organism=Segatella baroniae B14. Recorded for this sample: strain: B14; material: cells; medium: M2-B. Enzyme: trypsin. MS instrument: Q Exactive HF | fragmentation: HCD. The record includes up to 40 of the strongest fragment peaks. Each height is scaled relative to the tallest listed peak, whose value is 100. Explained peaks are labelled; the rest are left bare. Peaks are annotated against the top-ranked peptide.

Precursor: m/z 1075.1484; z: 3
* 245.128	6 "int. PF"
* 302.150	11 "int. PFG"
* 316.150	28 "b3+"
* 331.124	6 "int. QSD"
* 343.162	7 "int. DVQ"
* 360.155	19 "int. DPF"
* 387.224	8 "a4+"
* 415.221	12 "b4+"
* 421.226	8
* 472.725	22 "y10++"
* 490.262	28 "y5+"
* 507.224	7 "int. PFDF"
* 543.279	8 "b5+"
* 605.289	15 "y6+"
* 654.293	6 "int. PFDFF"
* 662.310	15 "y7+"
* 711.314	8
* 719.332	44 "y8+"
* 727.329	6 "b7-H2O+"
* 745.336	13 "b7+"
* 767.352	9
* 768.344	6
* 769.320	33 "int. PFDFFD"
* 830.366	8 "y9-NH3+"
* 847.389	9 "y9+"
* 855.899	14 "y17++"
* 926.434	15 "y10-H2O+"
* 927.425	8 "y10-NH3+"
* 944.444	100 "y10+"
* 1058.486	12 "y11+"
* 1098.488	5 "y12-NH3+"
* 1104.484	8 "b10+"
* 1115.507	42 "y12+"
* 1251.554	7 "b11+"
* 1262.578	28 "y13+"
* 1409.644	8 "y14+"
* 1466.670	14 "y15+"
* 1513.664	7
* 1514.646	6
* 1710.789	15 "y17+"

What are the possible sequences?
1. TVDVQSDPFDFFDPFGFFGNPQGGN(+0.98)GGTQK - 0.99

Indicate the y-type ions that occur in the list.
y5, y6, y7, y8, y9, y10, y11, y12, y13, y14, y15 and y17.

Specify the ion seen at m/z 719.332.
The signal at m/z 719.332 corresponds to y8+, namely the last 8 residues (GGNGGTQK), charge 1+.

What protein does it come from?
Probable periplasmic serine endoprotease DegP-like (htrA, D8DWJ3), residues 68 to 97.

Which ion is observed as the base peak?
m/z 944.444 corresponds to y10+, i.e. the last 10 residues (PQGGNGGTQK), charge 1+.